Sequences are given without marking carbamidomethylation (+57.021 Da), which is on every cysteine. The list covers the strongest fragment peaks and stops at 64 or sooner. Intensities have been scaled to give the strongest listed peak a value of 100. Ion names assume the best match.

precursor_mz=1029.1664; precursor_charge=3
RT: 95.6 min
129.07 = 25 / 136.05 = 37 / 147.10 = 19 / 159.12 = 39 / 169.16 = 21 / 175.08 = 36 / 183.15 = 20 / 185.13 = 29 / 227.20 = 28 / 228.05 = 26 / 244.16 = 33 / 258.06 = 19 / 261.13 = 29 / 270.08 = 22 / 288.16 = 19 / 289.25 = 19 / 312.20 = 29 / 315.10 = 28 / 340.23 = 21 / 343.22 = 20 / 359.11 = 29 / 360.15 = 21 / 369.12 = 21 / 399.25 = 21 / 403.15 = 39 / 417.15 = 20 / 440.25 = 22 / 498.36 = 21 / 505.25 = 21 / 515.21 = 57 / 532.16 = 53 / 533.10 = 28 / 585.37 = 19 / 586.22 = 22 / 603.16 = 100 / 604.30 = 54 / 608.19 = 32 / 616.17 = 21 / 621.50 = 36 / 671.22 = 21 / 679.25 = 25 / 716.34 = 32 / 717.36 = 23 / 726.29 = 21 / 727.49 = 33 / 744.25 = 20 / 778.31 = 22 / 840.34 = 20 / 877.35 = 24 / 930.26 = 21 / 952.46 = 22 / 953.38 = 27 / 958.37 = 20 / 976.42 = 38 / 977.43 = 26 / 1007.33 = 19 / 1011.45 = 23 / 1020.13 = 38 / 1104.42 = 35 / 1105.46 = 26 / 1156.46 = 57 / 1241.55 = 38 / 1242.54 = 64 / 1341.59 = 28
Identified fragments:
175.08: y1 +R
616.17: y6
744.25: y7 +Q
1156.46: y11
244.16: b2 +QN(+0.98)
586.22: b6
1011.45: b10
343.22: y3-H2O
726.29: y7-H2O
258.06: y5++ or b5++
515.21: y5 or b5
159.12: imm(W)
Hits:
- QN(+0.98)GLTANPLTWEQVATGFPESVQTPGADR	more likely than not
Observed mass: 3084.477 Da

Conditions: Sample from Salmonella phage SPN3US. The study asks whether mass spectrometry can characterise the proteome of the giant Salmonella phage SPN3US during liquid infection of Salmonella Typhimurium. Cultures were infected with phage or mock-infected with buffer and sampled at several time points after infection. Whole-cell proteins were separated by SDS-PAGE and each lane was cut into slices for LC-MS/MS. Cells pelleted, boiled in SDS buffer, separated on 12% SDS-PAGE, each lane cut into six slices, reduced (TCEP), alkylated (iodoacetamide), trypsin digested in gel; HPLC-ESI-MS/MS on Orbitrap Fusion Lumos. The proteins underwent trypsin digestion. Spectra were acquired on Orbitrap Fusion Lumos. Fragment masses are of low resolution, good to about 0.5 m/z.